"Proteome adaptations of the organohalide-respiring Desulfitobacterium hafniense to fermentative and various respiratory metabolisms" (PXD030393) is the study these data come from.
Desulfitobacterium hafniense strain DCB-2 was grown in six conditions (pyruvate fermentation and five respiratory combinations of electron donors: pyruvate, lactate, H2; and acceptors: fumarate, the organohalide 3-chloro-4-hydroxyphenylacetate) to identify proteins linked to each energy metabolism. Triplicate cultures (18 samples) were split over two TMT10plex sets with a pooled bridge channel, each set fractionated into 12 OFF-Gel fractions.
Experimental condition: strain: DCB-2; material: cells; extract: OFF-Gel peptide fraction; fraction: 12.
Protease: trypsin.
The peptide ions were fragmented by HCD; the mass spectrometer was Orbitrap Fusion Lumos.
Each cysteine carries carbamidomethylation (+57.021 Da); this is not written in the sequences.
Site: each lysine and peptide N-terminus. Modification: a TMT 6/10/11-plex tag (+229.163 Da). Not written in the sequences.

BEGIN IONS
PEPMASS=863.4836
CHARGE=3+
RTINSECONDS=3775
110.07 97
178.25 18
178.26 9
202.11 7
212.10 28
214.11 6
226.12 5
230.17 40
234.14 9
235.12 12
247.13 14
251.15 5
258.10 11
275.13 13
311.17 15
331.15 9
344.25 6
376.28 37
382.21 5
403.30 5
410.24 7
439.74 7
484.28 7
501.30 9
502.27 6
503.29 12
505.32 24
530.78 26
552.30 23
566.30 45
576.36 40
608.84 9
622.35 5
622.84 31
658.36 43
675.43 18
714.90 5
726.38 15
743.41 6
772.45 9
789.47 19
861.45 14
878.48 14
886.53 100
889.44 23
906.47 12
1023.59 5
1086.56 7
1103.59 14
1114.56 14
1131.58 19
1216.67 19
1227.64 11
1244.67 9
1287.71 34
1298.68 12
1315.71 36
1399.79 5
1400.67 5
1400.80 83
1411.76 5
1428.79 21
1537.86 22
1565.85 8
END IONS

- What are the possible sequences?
  RDQNYPGAIAIHHPNVAEK
Chance of being right: 0.99

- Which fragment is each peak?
  imm H 110.07; int(PN) 212.10; int(PGA) 226.12; cleaved tag 230.17; int(HP) 235.12; int(HH-CO) 247.13; b2^2 251.15; int(HH) 275.13; int(PNV) 311.17; y1 376.28; int(PNVA) 382.21; int(PGAIA) 410.24; b2-NH3 484.28; b2 501.30; b6^2 502.27; y7-H2O^2 503.29; y2 505.32; b7^2 530.78; b8^2 566.30; y3 576.36; b9^2 622.84; b10^2 658.36; y4 675.43; b11^2 714.90; b4-NH3 726.38; b4 743.41; y5-NH3 772.45; y5 789.47; a5 878.48; y6 886.53; b5-NH3 889.44; b5 906.47; y7 1023.59; a8 1103.59; b8-NH3 1114.56; b8 1131.58; a9 1216.67; b9-NH3 1227.64; b9 1244.67; a10 1287.71; b10-NH3 1298.68; b10 1315.71; a11 1400.80; b11-NH3 1411.76; b11 1428.79; a12 1537.86; b12 1565.85

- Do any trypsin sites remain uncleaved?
  n = 1; after R1.

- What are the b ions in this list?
  b2, b4, b5, b6, b7, b8, b9, b10, b11 and b12.

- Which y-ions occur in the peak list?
  y1, y2, y3, y4, y5, y6 and y7.